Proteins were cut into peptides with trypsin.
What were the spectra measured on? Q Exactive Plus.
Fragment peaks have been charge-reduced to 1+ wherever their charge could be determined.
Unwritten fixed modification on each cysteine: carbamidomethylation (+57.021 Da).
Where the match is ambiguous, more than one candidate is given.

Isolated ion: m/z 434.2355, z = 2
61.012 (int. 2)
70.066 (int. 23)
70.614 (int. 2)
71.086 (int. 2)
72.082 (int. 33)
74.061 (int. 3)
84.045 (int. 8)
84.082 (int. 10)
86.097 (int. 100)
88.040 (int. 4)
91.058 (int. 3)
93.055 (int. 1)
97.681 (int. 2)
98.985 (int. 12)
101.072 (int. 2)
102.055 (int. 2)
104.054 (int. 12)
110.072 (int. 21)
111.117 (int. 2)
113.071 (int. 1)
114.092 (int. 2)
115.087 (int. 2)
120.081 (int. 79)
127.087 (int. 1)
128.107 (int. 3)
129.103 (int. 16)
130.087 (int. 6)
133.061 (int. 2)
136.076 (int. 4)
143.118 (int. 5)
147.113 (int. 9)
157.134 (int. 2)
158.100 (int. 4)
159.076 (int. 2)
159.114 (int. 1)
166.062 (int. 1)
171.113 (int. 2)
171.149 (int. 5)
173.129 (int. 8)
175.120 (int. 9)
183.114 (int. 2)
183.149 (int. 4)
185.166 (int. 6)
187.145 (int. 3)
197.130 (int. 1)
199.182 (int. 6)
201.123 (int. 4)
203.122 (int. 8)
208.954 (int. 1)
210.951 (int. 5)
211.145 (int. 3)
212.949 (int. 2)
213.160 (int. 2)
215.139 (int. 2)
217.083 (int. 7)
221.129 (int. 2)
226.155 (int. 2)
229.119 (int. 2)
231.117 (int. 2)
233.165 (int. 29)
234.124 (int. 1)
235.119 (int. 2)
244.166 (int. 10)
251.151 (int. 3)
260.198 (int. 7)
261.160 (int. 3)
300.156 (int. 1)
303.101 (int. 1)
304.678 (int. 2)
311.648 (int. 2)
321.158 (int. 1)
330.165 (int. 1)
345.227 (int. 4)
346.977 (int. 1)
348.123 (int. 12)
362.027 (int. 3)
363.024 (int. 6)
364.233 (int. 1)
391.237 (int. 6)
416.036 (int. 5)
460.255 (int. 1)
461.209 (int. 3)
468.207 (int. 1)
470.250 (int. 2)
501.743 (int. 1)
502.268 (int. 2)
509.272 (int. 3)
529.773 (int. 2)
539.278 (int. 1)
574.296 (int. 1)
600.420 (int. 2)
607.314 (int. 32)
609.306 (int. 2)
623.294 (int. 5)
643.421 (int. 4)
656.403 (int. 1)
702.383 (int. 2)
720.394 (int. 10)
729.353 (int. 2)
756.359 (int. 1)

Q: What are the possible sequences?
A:
1. FLSEMIK - good, 95%

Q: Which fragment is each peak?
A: 147.113 y1, 260.198 y2, 391.237 y3, 607.314 y5, 720.394 y6, 261.160 b2, 129.103 y1-H2O, 130.087 y1-NH3, 502.268 y4-H2O, 702.383 y6-H2O, 233.165 a2, 173.129 LS-CO internal, 183.114 LS-H2O internal, 201.123 LS internal, 217.083 SE internal, 330.165 LSE internal, 348.123 SEM internal, 461.209 LSEM internal, 84.045 immonium E-H2O, 84.082 immonium K-NH3, 86.097 immonium L/I, 102.055 immonium E, 104.054 immonium M, 120.081 immonium F

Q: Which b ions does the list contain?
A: b2.

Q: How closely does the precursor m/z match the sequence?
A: A theoretical m/z of 434.2359 puts the error at -0.8 ppm.